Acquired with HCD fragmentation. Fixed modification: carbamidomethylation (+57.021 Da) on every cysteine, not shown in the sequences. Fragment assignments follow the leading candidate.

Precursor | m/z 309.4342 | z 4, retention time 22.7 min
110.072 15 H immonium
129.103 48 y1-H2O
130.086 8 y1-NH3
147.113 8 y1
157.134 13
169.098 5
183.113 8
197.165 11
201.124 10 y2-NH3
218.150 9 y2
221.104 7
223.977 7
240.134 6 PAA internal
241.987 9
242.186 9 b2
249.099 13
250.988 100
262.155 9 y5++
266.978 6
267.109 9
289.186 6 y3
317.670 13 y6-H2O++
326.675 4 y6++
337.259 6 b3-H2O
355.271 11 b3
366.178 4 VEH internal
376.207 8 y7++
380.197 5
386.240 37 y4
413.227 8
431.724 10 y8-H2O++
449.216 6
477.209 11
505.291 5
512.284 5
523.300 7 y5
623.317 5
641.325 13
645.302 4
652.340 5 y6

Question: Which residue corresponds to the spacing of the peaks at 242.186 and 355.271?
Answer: The match is leucine or isoleucine (L/I): gap 113.085, residue mass 113.084.

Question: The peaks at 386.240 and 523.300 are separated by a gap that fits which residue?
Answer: They sit 137.060 apart, and that matches histidine (H) (residue mass 137.059).

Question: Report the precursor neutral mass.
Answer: In daltons, 1233.708, from (m/z − 1.00728) × 4.

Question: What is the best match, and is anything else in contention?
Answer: KLLEVEHPAAK (99%)

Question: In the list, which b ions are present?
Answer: b2 and b3.

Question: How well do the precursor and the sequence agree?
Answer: The computed m/z is 309.4343; the error is therefore -0.3 ppm.

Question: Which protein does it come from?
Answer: T-complex protein 1 subunit alpha (TCP1, P17987), residues 63 to 73.